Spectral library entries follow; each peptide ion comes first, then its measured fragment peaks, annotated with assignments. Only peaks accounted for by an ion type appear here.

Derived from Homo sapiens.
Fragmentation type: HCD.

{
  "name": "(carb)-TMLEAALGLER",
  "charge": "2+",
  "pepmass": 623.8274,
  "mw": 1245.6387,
  "productMz": [145.061, 158.092, 175.119, 215.139, 217.137, 243.134, 245.132, 248.107, 256.166, 258.091, 276.101, 287.135, 304.162, 314.172, 361.190, 374.175, 389.185, 417.246, 457.242, 474.267, 518.229, 570.327, 587.350, 589.267, 658.387, 729.425, 858.467, 971.552],
  "y": [100, 66, 332, 45, 186, 186, 96, 106, 97, 999, 287, 86, 82, 102, 87, 128, 300, 134, 136, 574, 300, 61, 390, 52, 493, 941, 973, 463],
  "label": ["b1", "y1-NH3", "y1", "internal LE-CO", "internal ML-CO", "internal LE", "internal ML", "a2", "internal AAL", "b2-H2O", "b2", "y2-NH3", "y2", "internal LEA", "a3", "internal MLE", "b3", "y3", "y4-NH3", "y4", "b4", "y5-NH3", "y5", "b5", "y6", "y7", "y8", "y9"]
}
Match confidence: 99%

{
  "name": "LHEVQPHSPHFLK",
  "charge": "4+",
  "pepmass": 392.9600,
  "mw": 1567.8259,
  "productMz": [110.072, 120.081, 129.103, 130.087, 147.113, 207.125, 223.156, 225.099, 235.120, 251.151, 260.198, 267.110, 285.137, 304.141, 321.511, 322.151, 348.168, 363.179, 364.694, 364.945, 366.178, 380.194, 382.191, 407.267, 424.234, 433.239, 472.760, 479.263, 481.766, 494.238, 537.287, 544.331, 556.264, 641.381, 728.413, 865.476],
  "y": [999, 544, 416, 298, 400, 255, 185, 241, 589, 643, 248, 251, 110, 120, 79, 119, 127, 78, 318, 233, 122, 465, 94, 290, 129, 265, 74, 208, 221, 146, 110, 120, 106, 228, 230, 88],
  "label": ["Imm-H", "Imm-F", "y1-H2O", "y1-NH3", "y1", "internal PH-CO", "a2", "internal HS", "internal PH", "b2", "y2", "internal HE", "internal HF", "internal PHS-H2O", "y8(3+)", "internal PHS", "internal HEV-H2O", "internal QPH", "y12(4+)", "y12(4+) iso1", "internal HEV", "b3", "internal PHF", "y3", "y7-H2O(2+)", "y7(2+)", "y8-H2O(2+)", "b4", "y8(2+)", "internal HEVQ", "y9-NH3(2+)", "y4", "internal PHSPH", "y5", "y6", "y7"]
}
Match confidence: 90%

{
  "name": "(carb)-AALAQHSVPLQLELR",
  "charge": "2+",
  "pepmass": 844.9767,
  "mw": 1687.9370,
  "productMz": [158.092, 175.119, 185.128, 186.087, 225.099, 243.134, 256.166, 266.125, 271.177, 288.203, 299.171, 313.187, 324.167, 337.161, 339.202, 370.208, 587.345, 596.347, 635.328, 651.374, 704.352, 722.364, 752.440, 771.477, 803.421, 836.471, 851.501, 868.524, 967.594, 1054.625, 1191.683, 1319.740, 1390.782],
  "y": [67, 192, 65, 328, 84, 82, 155, 48, 146, 222, 505, 54, 49, 60, 120, 293, 65, 138, 84, 61, 56, 78, 64, 45, 75, 51, 65, 999, 260, 669, 449, 158, 145],
  "label": ["a2", "y1", "internal AL", "b2", "internal HS", "internal LE", "internal ALA", "internal QH", "a3", "y2", "b3", "internal LAQ", "internal HSV", "internal AQH", "internal PLQ", "b4", "y10-H2O(2+)", "y10(2+)", "b6", "y11-H2O(2+)", "b7-H2O", "b7", "y13(2+)", "y6", "b8-H2O", "precursor-NH3(2+)", "y7-NH3", "y7", "y8", "y9", "y10", "y11", "y12"]
}
Match confidence: 99%